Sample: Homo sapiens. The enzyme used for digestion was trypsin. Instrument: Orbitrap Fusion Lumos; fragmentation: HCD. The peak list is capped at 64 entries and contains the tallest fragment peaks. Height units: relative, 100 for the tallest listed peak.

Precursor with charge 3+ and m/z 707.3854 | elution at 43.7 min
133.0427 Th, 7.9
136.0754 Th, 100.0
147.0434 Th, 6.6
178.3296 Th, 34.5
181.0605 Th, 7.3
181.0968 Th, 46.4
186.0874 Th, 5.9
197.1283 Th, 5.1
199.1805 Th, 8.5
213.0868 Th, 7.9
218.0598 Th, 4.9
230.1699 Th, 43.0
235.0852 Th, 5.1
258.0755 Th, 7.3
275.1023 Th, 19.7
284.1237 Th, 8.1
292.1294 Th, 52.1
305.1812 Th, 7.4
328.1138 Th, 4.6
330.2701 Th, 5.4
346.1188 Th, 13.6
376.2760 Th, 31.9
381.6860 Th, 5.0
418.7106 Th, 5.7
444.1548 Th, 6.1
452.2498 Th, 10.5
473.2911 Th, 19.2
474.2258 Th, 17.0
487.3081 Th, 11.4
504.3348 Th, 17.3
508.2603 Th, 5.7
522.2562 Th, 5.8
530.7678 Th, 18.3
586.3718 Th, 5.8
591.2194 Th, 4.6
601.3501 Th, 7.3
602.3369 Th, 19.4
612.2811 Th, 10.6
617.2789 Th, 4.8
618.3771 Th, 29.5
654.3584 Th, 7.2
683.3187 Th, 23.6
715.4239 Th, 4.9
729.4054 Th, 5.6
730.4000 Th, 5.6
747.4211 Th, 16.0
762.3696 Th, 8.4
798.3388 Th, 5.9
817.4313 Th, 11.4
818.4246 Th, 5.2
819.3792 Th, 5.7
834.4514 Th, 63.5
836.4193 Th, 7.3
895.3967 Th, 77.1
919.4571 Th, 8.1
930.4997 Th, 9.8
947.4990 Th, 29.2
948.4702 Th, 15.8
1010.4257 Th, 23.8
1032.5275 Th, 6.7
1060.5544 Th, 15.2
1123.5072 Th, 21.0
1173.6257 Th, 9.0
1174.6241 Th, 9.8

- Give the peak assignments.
  y5 at 834.4514, cleaved tag at 230.1699, y1 at 376.2760, y3 at 618.3771, b3 at 602.3369, b2 at 473.2911, b7++ at 530.7678, y2 at 504.3348, b6++ at 474.2258, y4 at 747.4211, C[+57.0215]GQ internal at 346.1188, y5-NH3 at 817.4313, y2-NH3 at 487.3081, b4 at 762.3696, immonium C(cam) at 133.0427, y3-NH3 at 601.3501, b7-NH3++ at 522.2562, b5 at 819.3792, y4-NH3 at 730.4000, y4-H2O at 729.4054, b4++ at 381.6860

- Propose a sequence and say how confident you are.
  #1 DK[+229.1629]EC[+57.0215]GQLLISENQK[+229.1629] [0.99]

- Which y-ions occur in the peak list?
  y1, y2, y3, y4 and y5.

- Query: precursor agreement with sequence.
  The theoretical m/z is 707.3856, which gives an error of -0.2 ppm.